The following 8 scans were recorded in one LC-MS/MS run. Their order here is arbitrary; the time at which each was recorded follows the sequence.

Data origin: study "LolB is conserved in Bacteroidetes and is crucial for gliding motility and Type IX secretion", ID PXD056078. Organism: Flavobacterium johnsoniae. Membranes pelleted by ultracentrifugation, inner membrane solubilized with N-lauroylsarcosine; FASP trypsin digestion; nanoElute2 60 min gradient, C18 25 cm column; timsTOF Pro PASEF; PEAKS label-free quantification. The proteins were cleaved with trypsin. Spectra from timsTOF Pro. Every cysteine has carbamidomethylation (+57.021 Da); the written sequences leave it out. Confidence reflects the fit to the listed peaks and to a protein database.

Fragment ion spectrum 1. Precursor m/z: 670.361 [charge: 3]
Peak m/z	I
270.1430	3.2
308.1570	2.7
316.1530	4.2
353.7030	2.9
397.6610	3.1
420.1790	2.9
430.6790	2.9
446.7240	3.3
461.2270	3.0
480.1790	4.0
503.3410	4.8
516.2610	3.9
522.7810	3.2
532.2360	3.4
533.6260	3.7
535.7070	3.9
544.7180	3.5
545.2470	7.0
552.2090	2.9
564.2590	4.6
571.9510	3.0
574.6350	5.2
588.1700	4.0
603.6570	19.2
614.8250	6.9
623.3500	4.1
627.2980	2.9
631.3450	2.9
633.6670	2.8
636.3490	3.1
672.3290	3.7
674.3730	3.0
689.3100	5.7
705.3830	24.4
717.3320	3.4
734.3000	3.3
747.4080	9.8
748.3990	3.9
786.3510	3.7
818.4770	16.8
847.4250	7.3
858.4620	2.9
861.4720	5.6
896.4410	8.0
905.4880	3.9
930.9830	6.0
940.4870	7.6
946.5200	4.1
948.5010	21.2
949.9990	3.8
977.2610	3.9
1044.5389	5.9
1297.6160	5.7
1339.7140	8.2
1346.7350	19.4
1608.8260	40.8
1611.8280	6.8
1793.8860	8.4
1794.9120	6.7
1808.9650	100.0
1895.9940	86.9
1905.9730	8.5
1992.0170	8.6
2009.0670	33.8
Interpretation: ISSIDFTGNKQLSDSKLR (99%)
Fragment annotation:
705.3830	y6
818.4770	y7
946.5200	y8
623.3500	y11 2+
1346.7350	y12
747.4080	y13 2+
1608.8260	y14
861.4720	y15 2+
1808.9650	y16
603.6570	y16 3+
1895.9940	y17
948.5010	y17 2+
516.2610	b5
614.8250	y11-NH3 2+
270.1430	b3-H2O
2009.0670	prec
316.1530	int SID
Eluted at 29.0 min

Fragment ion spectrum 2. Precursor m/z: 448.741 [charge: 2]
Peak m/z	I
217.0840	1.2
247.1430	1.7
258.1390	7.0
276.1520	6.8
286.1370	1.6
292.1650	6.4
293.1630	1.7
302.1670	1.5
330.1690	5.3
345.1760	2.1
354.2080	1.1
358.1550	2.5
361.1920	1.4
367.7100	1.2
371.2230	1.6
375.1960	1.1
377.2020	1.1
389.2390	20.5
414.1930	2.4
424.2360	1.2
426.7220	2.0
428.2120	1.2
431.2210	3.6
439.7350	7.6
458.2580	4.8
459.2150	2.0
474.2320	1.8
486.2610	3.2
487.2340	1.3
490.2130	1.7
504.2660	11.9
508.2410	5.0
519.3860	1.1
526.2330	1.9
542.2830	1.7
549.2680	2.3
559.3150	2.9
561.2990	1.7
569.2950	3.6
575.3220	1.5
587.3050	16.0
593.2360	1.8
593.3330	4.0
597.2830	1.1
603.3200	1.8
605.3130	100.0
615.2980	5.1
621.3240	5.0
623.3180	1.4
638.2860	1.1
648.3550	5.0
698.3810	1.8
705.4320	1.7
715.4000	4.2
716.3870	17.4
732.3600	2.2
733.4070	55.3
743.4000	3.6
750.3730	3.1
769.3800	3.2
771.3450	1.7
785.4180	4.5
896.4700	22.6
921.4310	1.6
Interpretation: YKTDLEK (99%)
Fragment annotation:
276.1520	y2
389.2390	y3
504.2660	y4
605.3130	y5
733.4070	y6
292.1650	b2
508.2410	b4
621.3240	b5
750.3730	b6
487.2340	y4-NH3
587.3050	y5-H2O
715.4000	y6-H2O
716.3870	y6-NH3
732.3600	b6-H2O
593.3330	a5
439.7350	prec-H2O 2+
896.4700	prec
345.1760	int KTD
458.2580	int KTDL
Eluted at 10.8 min

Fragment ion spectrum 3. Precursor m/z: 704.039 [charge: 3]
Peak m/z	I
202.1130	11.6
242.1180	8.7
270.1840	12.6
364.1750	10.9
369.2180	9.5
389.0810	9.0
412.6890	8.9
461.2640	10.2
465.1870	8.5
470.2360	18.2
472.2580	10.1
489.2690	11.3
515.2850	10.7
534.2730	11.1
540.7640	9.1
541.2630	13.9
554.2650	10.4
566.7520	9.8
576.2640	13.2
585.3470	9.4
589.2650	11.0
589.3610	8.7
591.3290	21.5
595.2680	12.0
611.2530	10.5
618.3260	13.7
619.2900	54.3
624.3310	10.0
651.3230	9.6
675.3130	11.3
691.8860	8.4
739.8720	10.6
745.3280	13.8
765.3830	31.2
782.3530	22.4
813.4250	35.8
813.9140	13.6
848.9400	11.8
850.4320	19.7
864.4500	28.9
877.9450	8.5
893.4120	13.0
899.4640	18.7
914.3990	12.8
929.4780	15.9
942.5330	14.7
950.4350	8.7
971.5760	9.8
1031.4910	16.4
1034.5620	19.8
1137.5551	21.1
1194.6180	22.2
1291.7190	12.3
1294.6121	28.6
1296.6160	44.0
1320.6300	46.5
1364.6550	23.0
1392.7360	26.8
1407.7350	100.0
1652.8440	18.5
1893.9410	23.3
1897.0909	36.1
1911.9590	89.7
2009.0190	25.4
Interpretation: VVNTAFAGQSTGLVFEGEKR (99%)
Fragment annotation:
489.2690	y4
618.3260	y5
765.3830	y6
864.4500	y7
1034.5620	y9
1407.7350	y13
739.8720	y14 2+
813.4250	y15 2+
848.9400	y16 2+
899.4640	y17 2+
1911.9590	y18
472.2580	y4-NH3
1893.9410	y18-H2O
270.1840	int GLV
Eluted at 35.4 min

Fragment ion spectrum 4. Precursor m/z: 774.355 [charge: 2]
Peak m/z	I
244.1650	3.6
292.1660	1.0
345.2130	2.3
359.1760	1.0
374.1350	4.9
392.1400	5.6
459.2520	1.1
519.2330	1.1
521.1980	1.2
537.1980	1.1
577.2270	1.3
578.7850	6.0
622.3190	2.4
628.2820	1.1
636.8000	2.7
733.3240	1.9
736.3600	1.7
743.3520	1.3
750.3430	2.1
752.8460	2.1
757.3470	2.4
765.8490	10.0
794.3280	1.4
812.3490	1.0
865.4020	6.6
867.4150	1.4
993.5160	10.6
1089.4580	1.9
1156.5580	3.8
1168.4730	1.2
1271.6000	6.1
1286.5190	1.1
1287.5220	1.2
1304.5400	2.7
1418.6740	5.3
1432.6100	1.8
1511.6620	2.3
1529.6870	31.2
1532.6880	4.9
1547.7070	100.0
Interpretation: EFDYKENYNTPK (99%)
Fragment annotation:
244.1650	y2
345.2130	y3
459.2520	y4
622.3190	y5
736.3600	y6
865.4020	y7
993.5160	y8
1156.5580	y9
578.7850	y9 2+
1271.6000	y10
1418.6740	y11
392.1400	b3
812.3490	b6
1089.4580	b8
1304.5400	b10
374.1350	b3-H2O
537.1980	b4-H2O
794.3280	b6-H2O
1286.5190	b10-H2O
1287.5220	b10-NH3
765.8490	prec-NH3 2+
1547.7070	prec
521.1980	int ENYN
Eluted at 20.2 min

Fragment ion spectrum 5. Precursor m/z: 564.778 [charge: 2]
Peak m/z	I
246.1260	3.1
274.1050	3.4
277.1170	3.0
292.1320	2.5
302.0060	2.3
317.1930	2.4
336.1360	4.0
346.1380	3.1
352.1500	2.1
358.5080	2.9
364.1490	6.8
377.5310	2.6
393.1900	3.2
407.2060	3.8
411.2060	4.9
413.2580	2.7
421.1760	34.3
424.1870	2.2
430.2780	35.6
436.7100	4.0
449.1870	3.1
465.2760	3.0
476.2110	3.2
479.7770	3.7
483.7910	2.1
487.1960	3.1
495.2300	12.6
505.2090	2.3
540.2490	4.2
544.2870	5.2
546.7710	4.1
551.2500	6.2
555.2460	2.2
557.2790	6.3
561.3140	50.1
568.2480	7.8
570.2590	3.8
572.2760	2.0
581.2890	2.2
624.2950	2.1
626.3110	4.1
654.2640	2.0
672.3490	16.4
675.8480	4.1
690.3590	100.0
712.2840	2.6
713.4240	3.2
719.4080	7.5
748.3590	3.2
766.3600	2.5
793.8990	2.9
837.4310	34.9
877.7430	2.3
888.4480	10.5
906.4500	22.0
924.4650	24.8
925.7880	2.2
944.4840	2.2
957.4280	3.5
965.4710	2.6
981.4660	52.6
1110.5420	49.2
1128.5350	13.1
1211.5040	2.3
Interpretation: FGSFEMLAAR (99%)
Fragment annotation:
317.1930	y3
430.2780	y4
561.3140	y5
690.3590	y6
837.4310	y7
924.4650	y8
981.4660	y9
292.1320	b3
568.2480	b5
413.2580	y4-NH3
544.2870	y5-NH3
672.3490	y6-H2O
906.4500	y8-H2O
540.2490	a5
277.1170	int FE
346.1380	int SFE-H2O
364.1490	int SFE
421.1760	int GSFE
Eluted at 39.8 min

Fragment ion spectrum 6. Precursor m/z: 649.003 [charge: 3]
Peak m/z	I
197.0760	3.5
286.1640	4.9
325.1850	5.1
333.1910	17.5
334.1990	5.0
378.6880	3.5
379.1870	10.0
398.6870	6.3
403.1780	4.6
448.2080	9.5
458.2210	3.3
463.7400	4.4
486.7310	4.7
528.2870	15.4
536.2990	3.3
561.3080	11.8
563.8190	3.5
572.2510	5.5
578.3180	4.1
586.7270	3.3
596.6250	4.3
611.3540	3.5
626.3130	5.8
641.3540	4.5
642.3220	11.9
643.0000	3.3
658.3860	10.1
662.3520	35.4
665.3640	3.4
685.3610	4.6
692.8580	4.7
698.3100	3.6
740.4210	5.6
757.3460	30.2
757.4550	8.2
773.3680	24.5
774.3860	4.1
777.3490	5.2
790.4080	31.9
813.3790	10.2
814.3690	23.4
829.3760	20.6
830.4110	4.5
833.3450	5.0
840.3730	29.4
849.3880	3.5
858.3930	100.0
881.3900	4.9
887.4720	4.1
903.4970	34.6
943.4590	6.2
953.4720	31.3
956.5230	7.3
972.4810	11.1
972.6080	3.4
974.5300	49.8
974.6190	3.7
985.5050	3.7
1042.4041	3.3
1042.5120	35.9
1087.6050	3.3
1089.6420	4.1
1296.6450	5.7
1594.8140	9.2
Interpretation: REELNDTIALQTIDWK (99%)
Fragment annotation:
333.1910	y2
561.3080	y4
662.3520	y5
790.4080	y6
903.4970	y7
974.5300	y8
1087.6050	y9
528.2870	b4
642.3220	b5
757.3460	b6
858.3930	b7
1042.5120	b9
692.8580	b12 2+
956.5230	y8-H2O
840.3730	b7-H2O
953.4720	b8-H2O
1594.8140	b14-H2O
643.0000	prec-H2O 3+
458.2210	int QTID
Eluted at 41.7 min

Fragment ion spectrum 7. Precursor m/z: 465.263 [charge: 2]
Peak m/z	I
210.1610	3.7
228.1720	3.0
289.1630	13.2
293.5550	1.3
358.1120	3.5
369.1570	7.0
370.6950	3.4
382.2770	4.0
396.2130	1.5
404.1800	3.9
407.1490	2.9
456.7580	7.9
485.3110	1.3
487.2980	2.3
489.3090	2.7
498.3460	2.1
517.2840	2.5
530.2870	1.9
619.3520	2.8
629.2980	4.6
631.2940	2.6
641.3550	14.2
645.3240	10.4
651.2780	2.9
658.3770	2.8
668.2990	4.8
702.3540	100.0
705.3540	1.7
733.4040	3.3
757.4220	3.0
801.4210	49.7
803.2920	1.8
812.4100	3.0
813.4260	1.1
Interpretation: KVGQIDNR (99%)
Fragment annotation:
289.1630	y2
645.3240	y5
702.3540	y6
801.4210	y7
228.1720	b2
641.3550	b6
210.1610	b2-H2O
Eluted at 6.4 min

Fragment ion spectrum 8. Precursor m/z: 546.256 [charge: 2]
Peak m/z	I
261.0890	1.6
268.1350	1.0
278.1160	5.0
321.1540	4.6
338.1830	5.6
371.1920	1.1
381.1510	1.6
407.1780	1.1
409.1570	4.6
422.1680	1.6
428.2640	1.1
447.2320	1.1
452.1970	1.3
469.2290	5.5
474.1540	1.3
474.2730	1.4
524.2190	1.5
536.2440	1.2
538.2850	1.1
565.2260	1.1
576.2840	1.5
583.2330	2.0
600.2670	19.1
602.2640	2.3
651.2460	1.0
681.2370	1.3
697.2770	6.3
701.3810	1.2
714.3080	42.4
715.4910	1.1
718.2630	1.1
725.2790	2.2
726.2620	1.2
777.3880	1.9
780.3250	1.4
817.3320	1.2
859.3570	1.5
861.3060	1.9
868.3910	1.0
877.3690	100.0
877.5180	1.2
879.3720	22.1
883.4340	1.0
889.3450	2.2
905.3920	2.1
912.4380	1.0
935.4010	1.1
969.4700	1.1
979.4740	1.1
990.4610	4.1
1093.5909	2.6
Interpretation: TIYNMMYR (99%)
Fragment annotation:
338.1830	y2
469.2290	y3
600.2670	y4
714.3080	y5
877.3690	y6
990.4610	y7
321.1540	y2-NH3
452.1970	y3-NH3
583.2330	y4-NH3
697.2770	y5-NH3
278.1160	int YN
409.1570	int YNM
Eluted at 31.5 min